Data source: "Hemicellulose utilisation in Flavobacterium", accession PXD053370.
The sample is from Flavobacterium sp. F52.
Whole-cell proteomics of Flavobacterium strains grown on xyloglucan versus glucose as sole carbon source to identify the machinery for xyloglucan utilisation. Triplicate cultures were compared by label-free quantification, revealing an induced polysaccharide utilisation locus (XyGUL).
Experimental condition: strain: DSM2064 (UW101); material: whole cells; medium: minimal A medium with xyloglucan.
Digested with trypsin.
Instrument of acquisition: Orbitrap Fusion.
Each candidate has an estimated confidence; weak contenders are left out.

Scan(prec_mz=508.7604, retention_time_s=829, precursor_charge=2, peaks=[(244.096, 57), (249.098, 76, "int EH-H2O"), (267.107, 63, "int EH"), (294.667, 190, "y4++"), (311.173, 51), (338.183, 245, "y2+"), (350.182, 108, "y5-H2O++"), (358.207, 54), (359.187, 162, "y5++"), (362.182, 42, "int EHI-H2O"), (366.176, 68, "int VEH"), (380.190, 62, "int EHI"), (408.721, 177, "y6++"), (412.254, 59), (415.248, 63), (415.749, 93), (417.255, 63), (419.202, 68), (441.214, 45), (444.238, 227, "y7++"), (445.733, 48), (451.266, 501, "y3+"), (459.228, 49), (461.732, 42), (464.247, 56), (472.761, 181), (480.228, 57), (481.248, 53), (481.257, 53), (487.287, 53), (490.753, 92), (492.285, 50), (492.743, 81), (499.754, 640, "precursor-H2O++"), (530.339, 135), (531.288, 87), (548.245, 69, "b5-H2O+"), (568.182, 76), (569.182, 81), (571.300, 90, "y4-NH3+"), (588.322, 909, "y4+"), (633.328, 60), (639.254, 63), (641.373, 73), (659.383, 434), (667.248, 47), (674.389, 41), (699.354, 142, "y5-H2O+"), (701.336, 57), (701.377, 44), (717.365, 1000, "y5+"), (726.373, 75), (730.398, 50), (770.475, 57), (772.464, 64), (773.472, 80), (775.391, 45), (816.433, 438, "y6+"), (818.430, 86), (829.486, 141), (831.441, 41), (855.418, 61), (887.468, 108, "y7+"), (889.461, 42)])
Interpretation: EAVEHIYR
Match probability: 99%
Modified residues: none | Chemical formula: C45H69N13O14 | Mass error: -2.4 ppm | Intensity explained: 62% | Bonds covered: 6 of 7 | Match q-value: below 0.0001 | Neutral mass: 1015.506 Da